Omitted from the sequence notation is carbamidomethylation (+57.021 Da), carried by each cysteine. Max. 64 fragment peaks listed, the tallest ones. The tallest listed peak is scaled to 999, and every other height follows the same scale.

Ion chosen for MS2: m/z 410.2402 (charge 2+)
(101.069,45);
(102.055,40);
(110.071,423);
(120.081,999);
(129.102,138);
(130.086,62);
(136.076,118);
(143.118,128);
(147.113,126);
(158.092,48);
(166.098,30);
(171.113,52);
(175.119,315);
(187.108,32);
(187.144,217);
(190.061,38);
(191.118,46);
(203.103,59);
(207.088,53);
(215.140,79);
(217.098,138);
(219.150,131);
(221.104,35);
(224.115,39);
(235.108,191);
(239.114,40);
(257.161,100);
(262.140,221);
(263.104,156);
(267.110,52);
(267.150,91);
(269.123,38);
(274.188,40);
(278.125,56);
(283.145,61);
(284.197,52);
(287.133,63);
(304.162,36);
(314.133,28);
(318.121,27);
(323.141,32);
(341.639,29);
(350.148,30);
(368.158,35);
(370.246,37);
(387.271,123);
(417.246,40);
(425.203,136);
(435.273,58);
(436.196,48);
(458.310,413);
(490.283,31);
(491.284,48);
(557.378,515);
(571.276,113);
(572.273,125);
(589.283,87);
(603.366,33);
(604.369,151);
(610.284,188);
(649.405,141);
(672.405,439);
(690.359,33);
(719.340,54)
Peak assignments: y1 +R at 175.119; y2 +V at 274.188; y3 +L at 387.271; y4 +A at 458.310; y5 +V at 557.378; y6 +D at 672.405; b2 +FD at 263.104; y1-NH3 at 158.092; y2-NH3 at 257.161; y3-NH3 at 370.246; a2 at 235.108; internal VA-CO at 143.118; internal VA at 171.113; internal VAL at 284.197; F immonium at 120.081
Peptide matches:
1. FDVALVR	0.99
PTMs: none | Mass error: +1.0 ppm | Source protein: Peptidase S1 domain-containing protein (g.9985, A0A1B6GC32) | Precursor neutral mass: 818.466 Da

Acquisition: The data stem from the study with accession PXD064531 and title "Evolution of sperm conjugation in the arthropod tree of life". Experimental condition: organism: Cuerna striata; material: spermatostyles (pooled from several males); extract: SDS-PAGE gel slice, in-gel tryptic digest; fraction: gel slice 3. Digestion of the proteins employed trypsin. The experiment used Orbitrap Fusion Lumos as its mass spectrometer.